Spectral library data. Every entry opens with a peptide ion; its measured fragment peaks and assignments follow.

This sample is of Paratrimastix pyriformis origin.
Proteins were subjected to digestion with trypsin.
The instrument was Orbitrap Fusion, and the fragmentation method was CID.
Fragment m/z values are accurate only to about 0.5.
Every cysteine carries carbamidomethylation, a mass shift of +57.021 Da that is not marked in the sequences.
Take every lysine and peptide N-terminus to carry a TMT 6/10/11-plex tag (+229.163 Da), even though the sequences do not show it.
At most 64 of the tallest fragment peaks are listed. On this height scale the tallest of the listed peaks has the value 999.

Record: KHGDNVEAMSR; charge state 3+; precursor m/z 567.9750
[230.1,61]
[248.2,39]
[348.9,100]
[362.8,125] "b2^2"
[388.0,35]
[400.0,82]
[431.5,52]
[433.3,66]
[437.5,38]
[448.8,733] "b4^2"
[464.1,202] "y4"
[465.2,42] "y4+i"
[468.7,46]
[491.9,85]
[504.6,50]
[505.9,129] "b5^2"
[511.1,67]
[516.5,49]
[520.1,56]
[530.2,52]
[532.6,128]
[535.1,99]
[536.2,810]
[537.8,42]
[539.4,42]
[540.6,37]
[541.7,112]
[546.3,126] "b6-18^2"
[547.1,88]
[549.9,92]
[553.2,46]
[554.6,37]
[555.5,195] "b6^2"
[556.3,66]
[558.2,112] "y10^2"
[559.1,65]
[560.6,43]
[561.2,45]
[562.1,319] "precursor-18^3"
[563.1,46]
[587.2,72]
[593.3,51] "y5"
[606.0,56]
[611.6,44]
[620.0,345] "b7^2"
[624.3,37]
[655.1,185]
[655.9,103]
[692.2,52] "y6"
[707.4,40]
[720.7,71]
[721.4,81]
[737.1,45]
[764.2,58]
[765.3,130]
[772.4,167]
[774.1,999]
[775.1,94]
[806.4,267] "y7"
[807.3,88] "y7+i"
[978.2,81] "y9"
[979.6,47]
[1115.3,46]
[1116.7,39]
P(correct): 99%

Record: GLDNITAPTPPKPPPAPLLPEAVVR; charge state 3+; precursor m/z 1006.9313
[515.3,188] "b3"
[552.3,100]
[630.2,231] "y12^2"
[670.3,90] "y6 or y17^3"
[678.4,177] "y13^2"
[686.7,77]
[715.3,70]
[731.4,165]
[742.3,94] "b5"
[749.3,136]
[750.5,122]
[789.0,76]
[818.4,119]
[820.2,89]
[823.4,111]
[824.4,76]
[832.2,485] "b12^2"
[833.0,750]
[891.3,75]
[897.3,81]
[905.9,70]
[910.4,78]
[914.6,296] "b7"
[915.8,95]
[922.1,68]
[954.4,999] "y16^2"
[955.4,205]
[966.8,76]
[969.7,73]
[970.7,73]
[979.8,76]
[984.8,92]
[989.6,75]
[992.5,121]
[993.5,122] "y9 or b8-18"
[994.5,76]
[1032.5,71]
[1035.4,98]
[1045.7,423]
[1053.6,122]
[1063.3,70]
[1067.8,156]
[1068.5,157]
[1089.1,85] "y19^2"
[1091.1,69]
[1112.7,287] "b9"
[1113.6,112] "b9+i"
[1118.9,74] "b18^2"
[1139.6,170] "y20^2"
[1145.6,97]
[1161.7,117] "y11"
[1196.0,309] "y21^2"
[1196.8,69]
[1253.2,399] "y22^2"
[1258.9,137] "y12"
[1282.9,202]
[1323.8,90] "b22^2"
[1355.9,658] "y13"
[1356.9,719]
[1358.0,82]
[1431.8,75]
[1432.6,95]
[1664.0,150] "b12"
[1664.9,87] "b12+i"
P(correct): 99%

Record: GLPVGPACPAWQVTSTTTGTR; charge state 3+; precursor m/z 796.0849
[333.2,110] "y3"
[400.2,124] "b2"
[419.9,56]
[434.2,84] "y4"
[483.2,50]
[491.1,110]
[535.3,170] "y5"
[575.4,132] "b10^2"
[596.3,257] "b4"
[630.3,61]
[636.3,129] "y6"
[650.4,54]
[653.5,150] "b5"
[668.2,251] "b11^2"
[687.1,56]
[703.4,201] "y13^2"
[705.0,79]
[723.3,249] "y7"
[730.2,53]
[732.2,72]
[733.6,64]
[769.5,68]
[775.1,140]
[776.0,180]
[778.2,113]
[779.5,66]
[781.2,56]
[781.9,658] "b13^2"
[783.0,116]
[784.1,999]
[785.1,128]
[786.9,74]
[788.4,51]
[821.6,119] "b7"
[824.4,407] "y8"
[832.5,276] "b14^2"
[857.9,82]
[866.9,90]
[867.6,84]
[878.5,85]
[890.4,75]
[891.6,48]
[895.9,69] "y17^2"
[908.4,52]
[917.6,135] "b16-18^2"
[923.5,194] "y9"
[924.6,57] "y9+i"
[968.2,167] "b17-18^2"
[981.5,348] "b8"
[982.5,67] "b8+i"
[1018.7,229] "b18-18^2"
[1027.6,52] "b18^2"
[1033.4,57]
[1047.0,63] "b19-18^2"
[1051.6,184] "y10"
[1079.1,50]
[1106.4,148] "b20^2"
[1107.2,52]
[1115.3,95]
[1149.6,152] "b10"
[1150.5,55] "b10+i"
[1335.8,75] "b11"
[1387.6,49]
[1405.7,81] "y13"
P(correct): 99%

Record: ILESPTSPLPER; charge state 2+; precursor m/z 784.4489
[230.2,222]
[301.2,121]
[315.3,80] "a1"
[329.2,379]
[343.3,248] "b1"
[376.2,178]
[384.1,152] "y3-17"
[401.2,60] "y3"
[442.2,73]
[456.3,137] "b2"
[489.2,163]
[557.2,78]
[585.4,488] "b3"
[602.4,103]
[603.8,54]
[611.1,67]
[620.3,109]
[641.4,59]
[644.4,49] "a4"
[647.8,45]
[654.4,67] "b4-18"
[672.4,266] "b4"
[698.3,62] "y6"
[706.8,78]
[726.3,73]
[727.0,66]
[748.7,116]
[752.4,121]
[753.5,55]
[754.5,101]
[757.9,51]
[762.6,281]
[766.2,66]
[767.0,90]
[769.4,122] "b5"
[770.4,197]
[775.4,271] "precursor-18^2"
[798.6,350]
[870.4,89] "b6"
[896.5,289] "y8"
[929.7,59] "a7"
[939.6,91] "b7-18"
[957.4,151] "b7"
[958.5,57] "b7+i"
[966.4,59] "y9-17"
[983.5,493] "y9"
[1079.6,76]
[1094.5,58] "y10-18"
[1112.6,292] "y10"
[1139.8,54]
[1167.8,313] "b9"
[1192.7,97]
[1225.7,531] "y11"
[1226.6,66] "y11+i"
[1239.8,999]
[1240.6,117]
[1241.5,47]
[1338.9,95]
[1393.8,122] "b11"
[1409.8,82]
[1410.8,246]
[1412.0,178]
[1412.9,141]
[1413.8,111]
P(correct): 99%

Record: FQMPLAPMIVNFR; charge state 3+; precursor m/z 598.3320
[201.0,12]
[229.2,17]
[282.2,21]
[285.2,12]
[322.3,17]
[342.3,19]
[362.2,17]
[367.2,193] "b4^2"
[376.2,12]
[409.7,55]
[423.1,17]
[423.8,230] "b5^2"
[430.2,15]
[436.3,67] "y3"
[438.7,999] "y7^2"
[439.4,118]
[440.1,26]
[458.5,18]
[459.3,555] "b6^2"
[474.2,176] "y8^2"
[505.2,34] "b2"
[507.8,52] "b7^2"
[532.7,19]
[535.3,127] "y4"
[536.3,23] "y4+i"
[543.5,12]
[555.2,12]
[559.6,19]
[564.2,11]
[573.1,50]
[573.8,12]
[579.3,58] "y10^2"
[580.2,32]
[586.7,15]
[587.8,22]
[589.5,50]
[592.1,14]
[629.8,121] "b9^2"
[636.3,160] "b3"
[637.5,21]
[648.3,95] "y5"
[649.4,28] "y5+i"
[679.4,83] "b10^2"
[696.3,17]
[736.6,13]
[779.5,42] "y6"
[810.2,28] "b12^2"
[846.4,181] "b5"
[847.5,19] "b5+i"
[859.2,12]
[876.6,555] "y7"
[878.3,11]
[916.5,12]
[917.7,534] "b6"
[947.5,43] "y8"
[948.3,11]
[1145.5,18]
P(correct): 99%

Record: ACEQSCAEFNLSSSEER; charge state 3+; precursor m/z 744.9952
[403.0,30]
[429.0,42]
[433.2,51]
[462.5,43]
[473.3,72]
[474.1,26]
[489.7,34]
[518.9,44]
[520.2,109] "y4"
[570.5,26]
[583.1,109] "b8^2"
[593.0,26]
[607.1,129] "y5"
[624.4,30]
[634.5,28]
[637.4,35]
[652.1,27]
[658.1,31]
[674.8,27]
[678.2,58]
[683.1,44]
[694.2,305] "y6"
[695.1,54] "y6+i"
[696.7,30]
[702.1,123]
[703.2,38]
[704.8,36]
[706.0,27]
[708.8,75]
[713.1,205]
[714.6,33]
[718.2,59] "b4"
[718.9,56]
[723.5,999]
[724.6,51]
[726.8,144]
[728.9,37]
[730.2,34]
[731.5,31]
[732.9,87]
[733.6,64]
[735.5,51]
[736.3,40]
[739.0,31]
[761.1,37]
[770.4,565] "b11^2"
[771.7,68]
[787.7,37]
[800.9,28]
[804.4,35]
[805.3,66] "b5"
[807.3,69] "y7"
[808.3,39] "y7+i"
[814.1,157] "b12^2"
[847.9,30]
[887.4,31]
[891.9,34]
[896.0,34]
[921.2,67]
[965.4,40]
[986.0,51]
[1068.4,56] "y9"
[1069.5,36] "y9+i"
[1165.5,68] "b8"
P(correct): 99%